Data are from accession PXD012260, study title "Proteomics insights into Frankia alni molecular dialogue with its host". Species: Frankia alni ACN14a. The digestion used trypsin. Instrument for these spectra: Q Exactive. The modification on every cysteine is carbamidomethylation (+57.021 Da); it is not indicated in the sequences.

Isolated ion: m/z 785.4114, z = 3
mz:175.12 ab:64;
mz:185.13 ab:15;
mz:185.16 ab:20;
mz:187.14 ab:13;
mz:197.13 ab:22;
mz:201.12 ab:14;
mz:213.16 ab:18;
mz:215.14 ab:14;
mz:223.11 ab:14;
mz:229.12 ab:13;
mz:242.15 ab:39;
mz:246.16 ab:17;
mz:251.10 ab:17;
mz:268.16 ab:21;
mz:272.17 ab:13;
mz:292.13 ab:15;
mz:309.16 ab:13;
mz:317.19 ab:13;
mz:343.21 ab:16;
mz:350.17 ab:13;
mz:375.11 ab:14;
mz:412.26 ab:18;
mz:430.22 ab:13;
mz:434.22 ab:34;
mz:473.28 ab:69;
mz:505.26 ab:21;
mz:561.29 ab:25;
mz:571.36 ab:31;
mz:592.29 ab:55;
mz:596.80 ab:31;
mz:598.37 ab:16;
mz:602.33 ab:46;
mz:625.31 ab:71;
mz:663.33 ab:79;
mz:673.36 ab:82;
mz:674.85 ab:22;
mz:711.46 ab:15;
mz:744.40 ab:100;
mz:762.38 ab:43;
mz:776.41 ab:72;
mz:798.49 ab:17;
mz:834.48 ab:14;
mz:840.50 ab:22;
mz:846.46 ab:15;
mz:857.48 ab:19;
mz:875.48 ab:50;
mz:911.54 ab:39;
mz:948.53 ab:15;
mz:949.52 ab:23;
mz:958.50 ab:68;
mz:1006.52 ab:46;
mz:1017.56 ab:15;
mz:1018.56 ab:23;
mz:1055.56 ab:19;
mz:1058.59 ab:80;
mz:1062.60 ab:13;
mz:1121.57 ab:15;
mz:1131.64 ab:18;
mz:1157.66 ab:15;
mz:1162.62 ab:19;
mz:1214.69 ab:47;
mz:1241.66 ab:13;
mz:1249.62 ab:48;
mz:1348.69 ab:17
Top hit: DAHPVELPVYAGVMVLASAGMAR - very likely, 90%
Modified residues: none; Elemental formula: C104H168N28O30S2; Calculated mass: 2353.1923 Da; Mass error: +8.5 ppm; Source protein: Methylenetetrahydrofolate reductase (FRAAL3686, Q0RJI3); Location: 197-219; Protein's organism: Frankia alni; Precursor neutral mass: 2353.212 Da
Explained peaks:
mz:175.12 ab:64 <y1>;
mz:185.13 ab:15 <LA internal>;
mz:185.16 ab:20 <VL-CO internal>;
mz:187.14 ab:13 <?>;
mz:197.13 ab:22 <PV internal>;
mz:201.12 ab:14 <VE-CO internal>;
mz:213.16 ab:18 <VL internal>;
mz:215.14 ab:14 <?>;
mz:223.11 ab:14 <?>;
mz:229.12 ab:13 <VE internal>;
mz:242.15 ab:39 <?>;
mz:246.16 ab:17 <y2>;
mz:251.10 ab:17 <?>;
mz:268.16 ab:21 <?>;
mz:272.17 ab:13 <?>;
mz:292.13 ab:15 <YAG internal>;
mz:309.16 ab:13 <?>;
mz:317.19 ab:13 <?>;
mz:343.21 ab:16 <?>;
mz:350.17 ab:13 <?>;
mz:375.11 ab:14 <?>;
mz:412.26 ab:18 <?>;
mz:430.22 ab:13 <b8^2>;
mz:434.22 ab:34 <y4>;
mz:473.28 ab:69 <?>;
mz:505.26 ab:21 <y5>;
mz:561.29 ab:25 <b10^2>;
mz:571.36 ab:31 <?>;
mz:592.29 ab:55 <y6>;
mz:596.80 ab:31 <b11^2>;
mz:598.37 ab:16 <?>;
mz:602.33 ab:46 <?>;
mz:625.31 ab:71 <b12^2>;
mz:663.33 ab:79 <y7>;
mz:673.36 ab:82 <?>;
mz:674.85 ab:22 <b13^2>;
mz:711.46 ab:15 <?>;
mz:744.40 ab:100 <?>;
mz:762.38 ab:43 <b7>;
mz:776.41 ab:72 <y8>;
mz:798.49 ab:17 <?>;
mz:834.48 ab:14 <?>;
mz:840.50 ab:22 <?>;
mz:846.46 ab:15 <?>;
mz:857.48 ab:19 <?>;
mz:875.48 ab:50 <y9>;
mz:911.54 ab:39 <?>;
mz:948.53 ab:15 <?>;
mz:949.52 ab:23 <?>;
mz:958.50 ab:68 <b9>;
mz:1006.52 ab:46 <y10>;
mz:1017.56 ab:15 <?>;
mz:1018.56 ab:23 <?>;
mz:1055.56 ab:19 <?>;
mz:1058.59 ab:80 <?>;
mz:1062.60 ab:13 <?>;
mz:1121.57 ab:15 <b10>;
mz:1131.64 ab:18 <?>;
mz:1157.66 ab:15 <?>;
mz:1162.62 ab:19 <y12>;
mz:1214.69 ab:47 <?>;
mz:1241.66 ab:13 <?>;
mz:1249.62 ab:48 <b12>;
mz:1348.69 ab:17 <b13>